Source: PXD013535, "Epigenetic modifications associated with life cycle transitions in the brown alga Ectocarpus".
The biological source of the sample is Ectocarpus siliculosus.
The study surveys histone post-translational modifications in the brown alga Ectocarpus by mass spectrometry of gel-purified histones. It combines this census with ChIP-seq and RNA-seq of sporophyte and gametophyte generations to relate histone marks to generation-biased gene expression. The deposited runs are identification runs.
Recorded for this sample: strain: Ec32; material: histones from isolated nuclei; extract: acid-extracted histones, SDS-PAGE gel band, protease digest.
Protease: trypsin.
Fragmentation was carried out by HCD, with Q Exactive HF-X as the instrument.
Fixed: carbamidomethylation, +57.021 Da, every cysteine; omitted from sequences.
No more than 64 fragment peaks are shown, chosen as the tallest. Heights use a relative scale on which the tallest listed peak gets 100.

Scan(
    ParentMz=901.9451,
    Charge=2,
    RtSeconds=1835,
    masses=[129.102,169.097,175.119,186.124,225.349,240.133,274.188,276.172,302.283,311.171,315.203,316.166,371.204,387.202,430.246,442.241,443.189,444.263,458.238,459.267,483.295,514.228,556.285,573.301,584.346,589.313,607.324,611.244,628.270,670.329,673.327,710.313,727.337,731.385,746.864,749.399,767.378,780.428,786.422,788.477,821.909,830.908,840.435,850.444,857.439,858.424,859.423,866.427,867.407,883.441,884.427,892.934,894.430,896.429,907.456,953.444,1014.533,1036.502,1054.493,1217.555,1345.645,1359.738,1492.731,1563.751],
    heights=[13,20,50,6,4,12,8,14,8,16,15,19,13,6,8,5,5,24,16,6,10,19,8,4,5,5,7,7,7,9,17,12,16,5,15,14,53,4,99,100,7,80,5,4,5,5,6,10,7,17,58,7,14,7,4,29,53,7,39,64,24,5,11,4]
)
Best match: AAPAFKYTGEPGTAHER
Confidence: 0.99
Modified residues: none
Error: +0.5 ppm
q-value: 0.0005
Protein: nucleoside-diphosphate kinase (Esi_0101_0041, D7FGR6)
Taxon: Ectocarpus siliculosus
Measured neutral mass: 1801.876 Da
Termini: one end was not made by the enzyme
Peak identities:
169.097 → internal-AP
175.119 → y1
240.133 → b3
276.172 → internal-FK
311.171 → b4
316.166 → internal-PAF
387.202 → internal-APAF
430.246 → a5
444.263 → internal-PAFK
458.238 → b5
607.324 → internal-PAFKY
670.329 → y6
673.327 → y12²⁺
731.385 → b7-H2O
746.864 → y13²⁺
749.399 → b7
767.378 → y7
821.909 → y15-H2O²⁺
830.908 → y15²⁺
850.444 → b8
866.427 → y16²⁺
892.934 → parent-H2O²⁺
896.429 → y8
907.456 → b9
953.444 → y9
1036.502 → b10
1054.493 → y10
1217.555 → y11
1345.645 → y12
1492.731 → y13
1563.751 → y14